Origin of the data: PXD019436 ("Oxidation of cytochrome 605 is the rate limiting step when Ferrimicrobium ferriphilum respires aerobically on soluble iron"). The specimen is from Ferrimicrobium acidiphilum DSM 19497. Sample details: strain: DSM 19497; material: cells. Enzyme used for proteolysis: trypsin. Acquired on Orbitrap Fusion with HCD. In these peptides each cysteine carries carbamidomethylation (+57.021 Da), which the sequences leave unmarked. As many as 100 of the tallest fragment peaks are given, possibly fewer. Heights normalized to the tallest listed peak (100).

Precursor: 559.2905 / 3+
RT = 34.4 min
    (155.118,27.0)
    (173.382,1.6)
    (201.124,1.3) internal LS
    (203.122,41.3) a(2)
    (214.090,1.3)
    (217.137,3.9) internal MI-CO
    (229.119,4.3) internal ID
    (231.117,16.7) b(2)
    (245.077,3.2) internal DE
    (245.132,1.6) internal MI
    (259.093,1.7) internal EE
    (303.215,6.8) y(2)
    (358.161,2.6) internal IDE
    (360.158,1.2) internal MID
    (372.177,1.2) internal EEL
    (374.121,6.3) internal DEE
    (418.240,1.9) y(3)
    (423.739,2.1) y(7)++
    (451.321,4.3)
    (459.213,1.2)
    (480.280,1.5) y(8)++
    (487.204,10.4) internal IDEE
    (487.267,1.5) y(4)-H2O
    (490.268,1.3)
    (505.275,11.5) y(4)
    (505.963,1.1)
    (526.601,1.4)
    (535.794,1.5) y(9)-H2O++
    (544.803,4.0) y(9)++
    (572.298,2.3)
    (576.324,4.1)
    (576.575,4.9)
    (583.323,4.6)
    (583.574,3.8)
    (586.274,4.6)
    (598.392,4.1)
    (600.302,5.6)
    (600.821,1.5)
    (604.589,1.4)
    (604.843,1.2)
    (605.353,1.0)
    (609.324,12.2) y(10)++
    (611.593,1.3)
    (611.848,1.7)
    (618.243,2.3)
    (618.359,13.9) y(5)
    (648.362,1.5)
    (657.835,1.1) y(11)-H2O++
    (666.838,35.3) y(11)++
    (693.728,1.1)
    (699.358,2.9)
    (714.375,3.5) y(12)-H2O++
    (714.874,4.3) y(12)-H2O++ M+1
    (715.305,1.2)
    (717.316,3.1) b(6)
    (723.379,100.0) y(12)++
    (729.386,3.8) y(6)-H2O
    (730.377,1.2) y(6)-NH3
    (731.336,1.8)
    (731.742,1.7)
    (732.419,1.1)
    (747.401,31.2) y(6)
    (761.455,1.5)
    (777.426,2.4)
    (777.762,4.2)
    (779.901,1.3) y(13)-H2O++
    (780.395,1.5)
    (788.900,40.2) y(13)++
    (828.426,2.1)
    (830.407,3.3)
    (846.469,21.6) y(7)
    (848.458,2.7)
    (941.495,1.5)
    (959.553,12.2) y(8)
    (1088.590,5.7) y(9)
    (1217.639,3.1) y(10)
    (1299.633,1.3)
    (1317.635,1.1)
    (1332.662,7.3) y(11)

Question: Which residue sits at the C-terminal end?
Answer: Lysine, symbol K.

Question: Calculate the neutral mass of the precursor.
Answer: Computed: 1674.850 Da. Method: (m/z − 1.00728) × 3.

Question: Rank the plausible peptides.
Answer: VMIDEELVELSDRK
Match confidence: very high

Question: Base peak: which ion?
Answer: The peak at m/z 723.379 is assigned to y(12)++, which represents the last 12 residues (IDEELVELSDRK), charge 2+.

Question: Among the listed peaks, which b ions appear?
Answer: b2 and b6.

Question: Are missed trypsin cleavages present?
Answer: 1, on the C-terminal side of R13.